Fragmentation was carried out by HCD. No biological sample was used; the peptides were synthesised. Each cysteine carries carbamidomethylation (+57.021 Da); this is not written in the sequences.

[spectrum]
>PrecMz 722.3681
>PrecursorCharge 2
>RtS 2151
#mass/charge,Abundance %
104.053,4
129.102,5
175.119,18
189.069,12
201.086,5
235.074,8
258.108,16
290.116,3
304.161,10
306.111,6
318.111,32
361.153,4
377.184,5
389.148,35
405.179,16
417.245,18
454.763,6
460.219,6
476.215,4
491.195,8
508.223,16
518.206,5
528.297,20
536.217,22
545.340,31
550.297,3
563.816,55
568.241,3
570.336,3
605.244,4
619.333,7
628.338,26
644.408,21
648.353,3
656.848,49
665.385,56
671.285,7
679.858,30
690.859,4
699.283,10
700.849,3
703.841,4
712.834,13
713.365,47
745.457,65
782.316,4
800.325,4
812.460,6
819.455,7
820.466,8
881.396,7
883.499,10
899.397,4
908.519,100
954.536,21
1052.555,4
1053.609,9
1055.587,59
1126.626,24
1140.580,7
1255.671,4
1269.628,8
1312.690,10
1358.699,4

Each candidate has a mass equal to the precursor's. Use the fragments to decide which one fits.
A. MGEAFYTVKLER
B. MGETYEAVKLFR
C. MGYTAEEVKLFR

A, that is, MGEAFYTVKLER.

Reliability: 99%
What each peak is:
  104.053 immonium M
  175.119 y1
  189.069 b2
  201.086 int. EA
  258.108 int. GEA
  290.116 a3
  304.161 y2
  318.111 b3
  361.153 a4
  389.148 b4
  405.179 int. GEAF
  417.245 y3
  454.763 y7++
  508.223 a5
  518.206 b5-H2O
  528.297 y8++
  536.217 b5
  545.340 y4
  563.816 y9++
  619.333 y10-H2O++
  628.338 y10++
  644.408 y5
  656.848 y11++
  671.285 a6
  699.283 b6
  713.365 precursor-H2O++
  745.457 y6
  782.316 b7-H2O
  800.325 b7
  899.397 b8
  908.519 y7
  1055.587 y8
  1126.626 y9
  1140.580 b10
  1255.671 y10
  1269.628 b11
  1312.690 y11